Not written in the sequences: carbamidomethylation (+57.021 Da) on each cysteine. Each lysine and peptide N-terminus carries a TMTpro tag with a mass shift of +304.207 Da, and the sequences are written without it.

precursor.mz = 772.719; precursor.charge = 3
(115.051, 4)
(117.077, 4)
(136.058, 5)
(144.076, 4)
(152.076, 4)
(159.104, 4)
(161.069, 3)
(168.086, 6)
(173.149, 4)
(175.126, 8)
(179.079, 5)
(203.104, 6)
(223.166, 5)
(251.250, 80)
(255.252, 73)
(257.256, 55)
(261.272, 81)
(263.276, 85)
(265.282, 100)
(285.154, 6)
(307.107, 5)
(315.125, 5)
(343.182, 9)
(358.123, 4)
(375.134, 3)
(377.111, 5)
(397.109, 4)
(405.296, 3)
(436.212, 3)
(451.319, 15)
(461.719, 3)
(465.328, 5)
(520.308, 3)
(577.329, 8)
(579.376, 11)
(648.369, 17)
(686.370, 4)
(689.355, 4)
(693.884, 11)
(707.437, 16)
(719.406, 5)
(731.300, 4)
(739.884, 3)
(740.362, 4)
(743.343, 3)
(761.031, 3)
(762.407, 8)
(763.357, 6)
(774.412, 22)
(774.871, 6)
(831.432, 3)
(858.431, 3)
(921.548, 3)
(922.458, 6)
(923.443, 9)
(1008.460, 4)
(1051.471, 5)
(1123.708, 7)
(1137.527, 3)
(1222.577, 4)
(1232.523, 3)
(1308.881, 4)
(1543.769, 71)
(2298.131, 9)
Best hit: QSGANCESEENVQQK (0.90)
Modifications: only the fixed ones
Formula: C81[13C]14H156N24[15N]4O36S
Calculated monoisotopic mass: 2315.1309 Da
Share of listed intensity explained: 10%
Bonds covered: 8 of 14
Residues the ladder does not order: Q1-S2, C6-E7, S8-V12
Fragment ions: b4 (648.369) | y3 (707.437) | y1 (451.319) | y2 (579.376) | b5 (762.407) | b3 (577.329) | b7 (1051.471) | y9-17^2 (689.355) | b2 (520.308)

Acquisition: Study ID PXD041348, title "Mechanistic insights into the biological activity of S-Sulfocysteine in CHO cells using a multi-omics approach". This one is from Cricetulus griseus. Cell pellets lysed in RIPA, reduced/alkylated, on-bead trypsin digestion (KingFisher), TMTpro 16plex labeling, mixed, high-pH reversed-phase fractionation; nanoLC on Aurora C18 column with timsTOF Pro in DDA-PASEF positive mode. Sample conditions: run type: fraction series; strain: CHO-K1 GS; material: cells; extract: tryptic peptides, high pH reversed-phase fraction; fraction: fraction 1. Proteins were subjected to digestion with trypsin. Mass spectrometer: timsTOF Pro.